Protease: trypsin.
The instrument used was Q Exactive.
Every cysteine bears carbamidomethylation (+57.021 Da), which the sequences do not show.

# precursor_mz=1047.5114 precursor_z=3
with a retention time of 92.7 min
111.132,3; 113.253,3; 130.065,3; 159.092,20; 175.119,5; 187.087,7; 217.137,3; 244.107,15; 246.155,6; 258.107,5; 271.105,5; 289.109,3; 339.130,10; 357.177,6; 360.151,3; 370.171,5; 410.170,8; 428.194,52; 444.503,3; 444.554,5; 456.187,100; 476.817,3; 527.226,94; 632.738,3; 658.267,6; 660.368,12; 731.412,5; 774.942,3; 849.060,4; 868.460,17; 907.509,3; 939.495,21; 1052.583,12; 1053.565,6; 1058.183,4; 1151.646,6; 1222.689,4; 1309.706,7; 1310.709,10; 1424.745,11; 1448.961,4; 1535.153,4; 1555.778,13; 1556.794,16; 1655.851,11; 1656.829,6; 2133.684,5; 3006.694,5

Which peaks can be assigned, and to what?
159.092 [Imm-W] | 175.119 [y(1)] | 244.107 [int GW] | 246.155 [y(2)] | 258.107 [int QE] | 357.177 [int VQE] | 360.151 [int ASNS] | 428.194 [a(4)] | 456.187 [b(4)] | 527.226 [b(5)] | 658.267 [b(6)] | 660.368 [y(6)] | 731.412 [y(7)] | 868.460 [y(8)] | 939.495 [y(9)] | 1052.583 [y(10)] | 1151.646 [y(11)] | 1222.689 [y(12)] | 1309.706 [y(13)] | 1310.709 [y(13) 13C] | 1424.745 [y(14)] | 1555.778 [y(15)] | 1556.794 [y(15) 13C]

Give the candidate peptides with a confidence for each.
  [-17.0265]-QTGWAMLASNSVQEVMDSAVIAHAATLEAR, probability 99%

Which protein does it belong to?
Putative 2-oxoacid-flavodoxin fused oxidoreductase:conserved protein 4Fe-4S cluster binding protein (ydbK, A0A0B7GX55, Treponema phagedenis), residues 136 to 165 (shared; other genes: 1).